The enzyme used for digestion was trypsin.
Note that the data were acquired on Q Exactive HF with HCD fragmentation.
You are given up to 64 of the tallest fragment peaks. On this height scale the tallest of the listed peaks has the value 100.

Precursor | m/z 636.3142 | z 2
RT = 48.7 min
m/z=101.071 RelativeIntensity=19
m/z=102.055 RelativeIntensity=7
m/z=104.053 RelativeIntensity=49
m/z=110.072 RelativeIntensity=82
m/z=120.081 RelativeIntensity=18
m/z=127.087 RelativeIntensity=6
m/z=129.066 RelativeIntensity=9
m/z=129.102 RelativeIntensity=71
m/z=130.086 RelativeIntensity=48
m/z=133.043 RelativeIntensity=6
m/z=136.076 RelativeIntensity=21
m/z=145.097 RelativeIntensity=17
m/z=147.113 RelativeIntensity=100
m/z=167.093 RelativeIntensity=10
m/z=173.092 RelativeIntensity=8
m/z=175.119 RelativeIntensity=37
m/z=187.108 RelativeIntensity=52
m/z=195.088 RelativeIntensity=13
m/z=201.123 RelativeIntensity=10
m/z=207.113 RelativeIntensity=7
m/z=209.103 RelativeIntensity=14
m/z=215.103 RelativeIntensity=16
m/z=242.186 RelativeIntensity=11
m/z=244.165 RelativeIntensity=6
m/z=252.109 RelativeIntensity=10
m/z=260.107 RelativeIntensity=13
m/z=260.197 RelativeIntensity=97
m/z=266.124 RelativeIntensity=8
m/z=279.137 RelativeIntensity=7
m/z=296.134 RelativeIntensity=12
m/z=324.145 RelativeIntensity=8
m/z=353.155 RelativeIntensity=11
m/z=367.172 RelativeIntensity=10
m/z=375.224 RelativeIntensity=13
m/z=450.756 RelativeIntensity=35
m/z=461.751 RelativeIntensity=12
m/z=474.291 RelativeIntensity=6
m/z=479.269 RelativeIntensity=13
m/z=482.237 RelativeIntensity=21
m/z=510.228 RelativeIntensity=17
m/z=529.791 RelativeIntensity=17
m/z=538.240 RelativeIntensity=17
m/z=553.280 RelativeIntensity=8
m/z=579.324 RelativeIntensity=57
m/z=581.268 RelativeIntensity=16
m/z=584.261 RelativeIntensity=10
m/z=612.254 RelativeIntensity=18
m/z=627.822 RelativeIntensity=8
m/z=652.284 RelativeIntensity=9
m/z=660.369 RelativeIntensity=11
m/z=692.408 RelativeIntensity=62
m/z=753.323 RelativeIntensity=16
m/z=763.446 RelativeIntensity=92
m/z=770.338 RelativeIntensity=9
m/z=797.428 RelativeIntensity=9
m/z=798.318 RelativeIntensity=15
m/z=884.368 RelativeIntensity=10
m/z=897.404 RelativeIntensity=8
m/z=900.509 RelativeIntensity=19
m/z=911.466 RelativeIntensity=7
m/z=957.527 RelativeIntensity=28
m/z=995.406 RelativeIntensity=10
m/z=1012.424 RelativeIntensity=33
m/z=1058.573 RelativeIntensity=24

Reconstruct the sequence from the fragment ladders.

The precursor at m/z 636.3142, charge 2+, has a neutral mass of 1270.614 Da.

y series read C-terminus first; origin at water plus a proton (19.018):
y1 147.113: +128.095 = K
y2 260.197: +113.084 = L/I
y3 375.224: +115.027 = D
y4 474.291: +99.067 = V
y5 660.369: +186.078 = W
y6 797.428: +137.059 = H
y7 911.466: +114.038 = N
MH+ exceeds the last y ion by 360.16, corresponding to a gap that this step does not resolve

The b-ion series, read from the N-terminus, with a start of 1.007 (one proton):
b 129.066: +128.059 = a gap that could be Q, or A + G
b 260.107: +131.041 = M
b 612.254: +352.147 = a gap that this step does not resolve
b 897.404: +285.150 = a gap that could be E + R, or V + W
b 1012.424: +115.020 = D
(MH+ - H2O) less the final b ion: 241.19 = a gap that could be K + L/I

From b 260.107, y 911.466 and the neutral mass: 101.06 = T

Reading, N- to C-terminus: (128.059 Da)MTNHWVDLK (unresolved stretches are given as masses). Mass does not tell L from I, so L stands for either.

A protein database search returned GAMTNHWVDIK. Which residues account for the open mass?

- GA: calculated 128.059, observed 128.059
Whole peptide: calculated 1270.613 Da, measured 1270.614.

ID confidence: 0.99
Fragment matches: 147.113 = y1; 260.197 = y2; 375.224 = y3; 474.291 = y4; 660.369 = y5; 797.428 = y6; 911.466 = y7; 129.066 = b2; 260.107 = b3; 612.254 = b6; 897.404 = b8; 1012.424 = b9; 129.102 = y1-H2O; 130.086 = y1-NH3; 242.186 = y2-H2O; 995.406 = b9-NH3; 101.071 = a2; 584.261 = a6; 353.155 = TNH internal; 538.240 = HWVD internal; 104.053 = imm. M; 110.072 = imm. H